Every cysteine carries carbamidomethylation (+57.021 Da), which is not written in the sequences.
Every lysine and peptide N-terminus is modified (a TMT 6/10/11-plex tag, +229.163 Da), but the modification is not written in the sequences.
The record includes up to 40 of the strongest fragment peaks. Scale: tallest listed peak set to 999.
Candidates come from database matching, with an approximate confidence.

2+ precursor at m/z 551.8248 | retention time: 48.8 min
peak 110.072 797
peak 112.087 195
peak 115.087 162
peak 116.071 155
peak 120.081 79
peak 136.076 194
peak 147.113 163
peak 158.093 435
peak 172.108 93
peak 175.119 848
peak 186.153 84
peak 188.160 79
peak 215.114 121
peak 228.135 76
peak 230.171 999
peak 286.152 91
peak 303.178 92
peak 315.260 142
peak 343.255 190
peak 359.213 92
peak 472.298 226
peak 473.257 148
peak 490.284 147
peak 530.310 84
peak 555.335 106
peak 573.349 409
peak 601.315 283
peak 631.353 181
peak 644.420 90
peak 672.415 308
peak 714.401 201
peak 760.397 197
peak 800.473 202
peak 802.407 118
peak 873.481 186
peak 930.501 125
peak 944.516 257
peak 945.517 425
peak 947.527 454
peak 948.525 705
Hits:
1. LETVQAGR [high]
Modified residues: only the fixed ones
Chemical formula: C44[13C]4H84N13[15N]O15
Share of listed intensity explained: 49%
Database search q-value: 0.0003
Precursor neutral mass: 1101.635 Da
Annotation: R-NH3 immonium at 112.087; y1-NH3 at 158.093; y1 at 175.119; y2-NH3 at 215.114; cleaved tag at 230.171; y3-NH3 at 286.152; y3 at 303.178; a1 at 315.260; b1 at 343.255; b2 at 472.298; y5 at 530.310; b3-H2O at 555.335; b3 at 573.349; y6 at 631.353; a4 at 644.420; b4 at 672.415; y7 at 760.397; b5 at 800.473

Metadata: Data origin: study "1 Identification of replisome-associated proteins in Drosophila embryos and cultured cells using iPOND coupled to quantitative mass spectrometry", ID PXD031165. Origin (species): Drosophila melanogaster. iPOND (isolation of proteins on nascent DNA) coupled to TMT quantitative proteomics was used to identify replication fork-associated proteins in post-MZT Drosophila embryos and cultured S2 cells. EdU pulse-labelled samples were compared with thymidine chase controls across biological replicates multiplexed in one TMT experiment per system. The sample: extract: iPOND streptavidin pull-down of EdU-labelled nascent chromatin; multiplexed conditions: EdU pulse and thymidine chase replicates. Digested with trypsin. Frag. method: HCD.